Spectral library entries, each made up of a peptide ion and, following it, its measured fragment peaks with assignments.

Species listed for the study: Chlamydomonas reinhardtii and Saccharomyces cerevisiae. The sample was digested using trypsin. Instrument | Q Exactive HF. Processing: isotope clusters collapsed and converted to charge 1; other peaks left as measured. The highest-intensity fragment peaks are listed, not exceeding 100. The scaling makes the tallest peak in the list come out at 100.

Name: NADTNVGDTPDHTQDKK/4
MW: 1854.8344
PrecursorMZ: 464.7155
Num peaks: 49
129.066 2
129.102 8 y1-H2O
130.086 3 y1-NH3
136.076 2
141.066 1
147.077 5
147.113 6 y1
152.070 2
158.092 3 a2
161.093 2
175.072 4
175.119 5
178.053 1
186.088 4 b2
189.087 3
210.026 4
217.083 1
238.082 1
246.182 2
257.197 1 y2-H2O
269.956 2
275.208 6 y2
333.213 1
376.219 2
384.151 1 b4-H2O
402.159 2 b4
448.238 2
498.195 2 b5-H2O
516.203 4 b5
575.267 2
577.287 4
625.381 1
628.261 1
694.279 2 internal PDHTQD
726.433 1
738.328 3
756.335 6
772.427 2
795.329 1
869.487 1
911.509 8
928.532 100
950.467 2 y8-H2O
968.479 9 y8
1051.512 1 y9-H2O
1069.527 4 y9
1184.552 1 y10
1223.565 3 y11-H2O
1241.577 5 y11
Certainty: 99%

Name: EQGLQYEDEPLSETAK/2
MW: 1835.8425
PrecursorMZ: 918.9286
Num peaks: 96
128.063 2
129.056 3
129.066 8
129.102 15 y1-H2O
130.086 3 y1-NH3
132.978 2
134.993 17
136.077 4 imm(Y)
136.989 3
143.118 12 internal GL-CO
147.065 2
147.077 5
147.113 10 y1
153.004 5
169.000 2
171.114 14 internal GL
175.119 20
176.019 3
178.037 2
178.053 23
185.166 11
186.088 5 internal QG
200.140 3 y2-H2O
201.123 3 y2-NH3
202.082 4
205.035 7
210.025 45
212.022 3
212.042 3
213.160 9
218.151 11 y2
222.088 5
223.071 6
224.218 8
227.390 2
240.098 32 b2-H2O
241.081 5 b2-NH3
242.151 5 internal LQ
245.075 3 internal ED
258.109 16 b2
273.119 4
275.102 5
280.095 3
282.144 5
297.119 69 b3-H2O
299.135 2
299.170 19 internal QGL
315.130 23 b3
319.197 16 y3
365.182 7
373.255 8
382.208 45
400.217 8
409.207 4
410.205 38 b4-H2O
426.272 9
427.224 16
428.285 18
448.236 3 y4
451.178 3
483.269 5
485.280 18
499.327 5
519.164 3
521.231 3
528.263 7 internal PLSET
535.274 34 y5
538.262 12 b5-H2O
556.274 5 b5
592.272 5
654.430 35
677.265 4
681.426 5
689.374 4
696.325 4 y12-H2O 2+
701.326 9 b6-H2O
702.315 4 b6-NH3
745.407 83 y7
776.395 4
796.331 4
851.370 3
856.440 11 y8-H2O
874.450 25 y8
875.440 10
902.441 3
971.453 3
989.477 37 y9
1100.501 7 y10-H2O
1118.520 61 y10
1244.619 12
1263.562 4 y11-H2O
1281.583 100 y11
1391.632 6 y12-H2O
1392.611 32 y12-NH3
1409.646 25 y12
1579.747 14 y14
Certainty: 99%